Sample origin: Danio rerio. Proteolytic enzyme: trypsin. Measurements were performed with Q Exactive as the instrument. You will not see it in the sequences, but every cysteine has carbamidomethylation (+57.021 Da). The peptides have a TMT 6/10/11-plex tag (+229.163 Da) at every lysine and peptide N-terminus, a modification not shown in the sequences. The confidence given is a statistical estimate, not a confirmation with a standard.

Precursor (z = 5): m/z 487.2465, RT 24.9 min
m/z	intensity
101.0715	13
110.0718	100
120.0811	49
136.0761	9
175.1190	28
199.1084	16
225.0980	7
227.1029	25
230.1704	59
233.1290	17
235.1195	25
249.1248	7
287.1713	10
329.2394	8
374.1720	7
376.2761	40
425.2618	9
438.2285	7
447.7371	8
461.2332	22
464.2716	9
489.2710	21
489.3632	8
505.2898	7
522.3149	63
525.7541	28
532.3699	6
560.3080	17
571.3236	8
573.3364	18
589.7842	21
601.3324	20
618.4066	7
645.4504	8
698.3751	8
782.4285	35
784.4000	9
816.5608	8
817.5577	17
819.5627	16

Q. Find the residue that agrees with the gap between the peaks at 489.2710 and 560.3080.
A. gap=71.0370; residue=alanine (A); residue mass=71.0371

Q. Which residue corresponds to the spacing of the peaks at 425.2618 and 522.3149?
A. Delta = 97.0531; match: proline (P) (residue mass 97.0528).

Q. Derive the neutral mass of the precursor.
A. Take the m/z, subtract 1.00728, multiply what remains by 5, and you get 2431.196 Da.

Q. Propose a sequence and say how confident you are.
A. MQAHSHEQPEFVPYPHLR
Certainty: confident

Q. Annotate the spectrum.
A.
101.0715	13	Q immonium
110.0718	100	H immonium
120.0811	49	F immonium
136.0761	9	Y immonium
175.1190	28	y1
199.1084	16	internal PE-CO
225.0980	7	internal HS
227.1029	25	internal PE
230.1704	59	tag ion
233.1290	17	n/a
235.1195	25	internal PH
249.1248	7	n/a
287.1713	10	n/a
329.2394	8	n/a
374.1720	7	internal PEF
376.2761	40	n/a
425.2618	9	y3
438.2285	7	n/a
447.7371	8	n/a
461.2332	22	b6^2+
464.2716	9	n/a
489.2710	21	b2
489.3632	8	n/a
505.2898	7	y4-NH3
522.3149	63	y4
525.7541	28	b7^2+
532.3699	6	n/a
560.3080	17	b3
571.3236	8	n/a
573.3364	18	n/a
589.7842	21	b8^2+
601.3324	20	n/a
618.4066	7	n/a
645.4504	8	n/a
698.3751	8	n/a
782.4285	35	y6
784.4000	9	b5
816.5608	8	n/a
817.5577	17	n/a
819.5627	16	n/a

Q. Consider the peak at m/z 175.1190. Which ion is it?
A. The peak at m/z 175.1190 is y1: the last residue (R), charge 1+.

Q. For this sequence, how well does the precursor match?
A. theoretical_mz=487.2484; error=-4.0 ppm.

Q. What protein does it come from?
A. Cytochrome c oxidase subunit (cox6a2, Q66I77), residues 53 to 70.